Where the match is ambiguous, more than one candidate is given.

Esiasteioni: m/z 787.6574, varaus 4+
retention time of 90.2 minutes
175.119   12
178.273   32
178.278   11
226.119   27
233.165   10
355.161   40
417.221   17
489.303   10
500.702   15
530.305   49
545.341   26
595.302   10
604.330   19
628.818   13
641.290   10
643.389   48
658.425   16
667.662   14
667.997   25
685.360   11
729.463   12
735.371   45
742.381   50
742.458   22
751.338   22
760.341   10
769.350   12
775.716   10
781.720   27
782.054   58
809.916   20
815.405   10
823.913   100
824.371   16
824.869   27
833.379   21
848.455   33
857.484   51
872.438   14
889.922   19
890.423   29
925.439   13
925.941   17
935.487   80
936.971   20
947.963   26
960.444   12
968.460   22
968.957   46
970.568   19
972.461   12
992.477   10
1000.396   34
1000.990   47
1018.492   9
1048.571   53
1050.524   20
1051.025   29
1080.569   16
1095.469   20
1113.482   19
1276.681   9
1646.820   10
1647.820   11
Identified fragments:
489.303 → y4+
604.330 → y5+ +D
735.371 → y6+ +M
848.455 → y7+ +I
935.487 → y8+ +S
1048.571 → y9+ +I
1276.681 → y11+ +EV
628.818 → b10++
685.360 → b11++ +L
742.381 → b12++ +N
1646.820 → b13+ +Y
823.913 → b13++
872.438 → b14++ +P
1000.990 → b16++ +QE
667.662 → b16+++
1050.524 → b17++ +V
1647.820 → y14-NH3+
815.405 → b13-NH3++
992.477 → b16-NH3++
355.161 → internal-PQE
667.997 → b16+++ M+1
1051.025 → b17++ M+1
Proposed sequence: KQTEDLYHQLLNYPQEVISIMDQTIK
ID confidence: 99%
Other contenders: n/a
Modifications: none
Explained intensity: 41%
Bonds covered: 13 of 25
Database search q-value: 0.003
Observed mass: 3146.600 Da
Peptide ends: one end was not made by the enzyme
Order not shown by the fragments: K1-L10, Q23-K26

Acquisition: The biological material was derived from Saccharomyces cerevisiae. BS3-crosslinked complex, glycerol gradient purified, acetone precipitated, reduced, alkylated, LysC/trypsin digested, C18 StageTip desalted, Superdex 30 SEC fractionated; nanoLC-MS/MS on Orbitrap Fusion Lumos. The sample: run type: fraction series; material: purified MCM2-7 double hexamer-Sld3/Sld7 protein complex; treatment: BS3 crosslinking; dose: 5 mM BS3; extract: tryptic peptides, size exclusion enriched crosslinked peptides; fraction: SEC fraction 7. Proteolysis was carried out with trypsin. Source instrument: Orbitrap Fusion Lumos.